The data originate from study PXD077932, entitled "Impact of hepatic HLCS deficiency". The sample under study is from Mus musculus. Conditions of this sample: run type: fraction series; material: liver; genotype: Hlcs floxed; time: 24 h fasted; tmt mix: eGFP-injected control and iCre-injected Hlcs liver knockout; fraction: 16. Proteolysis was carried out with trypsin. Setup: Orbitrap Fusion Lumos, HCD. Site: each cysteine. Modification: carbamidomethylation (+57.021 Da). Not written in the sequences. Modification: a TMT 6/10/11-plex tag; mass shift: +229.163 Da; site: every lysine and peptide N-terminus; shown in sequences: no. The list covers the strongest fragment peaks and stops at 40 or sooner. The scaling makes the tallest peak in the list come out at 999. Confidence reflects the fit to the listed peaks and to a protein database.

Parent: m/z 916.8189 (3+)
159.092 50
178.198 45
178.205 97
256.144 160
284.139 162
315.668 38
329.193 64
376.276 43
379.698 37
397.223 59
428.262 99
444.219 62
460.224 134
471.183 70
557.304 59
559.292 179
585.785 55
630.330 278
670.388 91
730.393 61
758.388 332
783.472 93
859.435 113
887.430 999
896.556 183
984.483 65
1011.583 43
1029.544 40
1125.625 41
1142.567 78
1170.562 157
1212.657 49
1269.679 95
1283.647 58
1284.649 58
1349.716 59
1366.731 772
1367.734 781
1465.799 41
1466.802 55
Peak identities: immonium W (159.092); internal PW-28 (256.144); internal PW (284.139); y3 (329.193); internal PWL (397.223); y4 (428.262); b2 (460.224); internal PGSND (471.183); y5 (557.304); b3 (559.292); b4 (630.330); y6 (670.388); a5 (730.393); b5 (758.388); y7 (783.472); a6 (859.435); b6 (887.430); y8 (896.556); b7 (984.483); y9 (1011.583); y10 (1125.625); a8 (1142.567); b8 (1170.562); y11 (1212.657); y12 (1269.679); b9 (1283.647); b9+i (1284.649); y13-17 (1349.716); y13 (1366.731); y13+i (1367.734); y14 (1465.799); y14+i (1466.802)
Ranking:
* DDVAQEPWLVPGSNDLLLEVGPR | 0.99
Modifications: only the fixed ones; Chemical formula: C120[13C]4H195N30[15N]O39; Calculated monoisotopic mass: 2747.4333 Da; Precursor error: +0.6 ppm; Explained intensity: 93%; Protein: Phosphoribosylformylglycinamidine synthase (Pfas, Q5SUR0); Protein positions: 71-93; Measured neutral mass: 2747.435 Da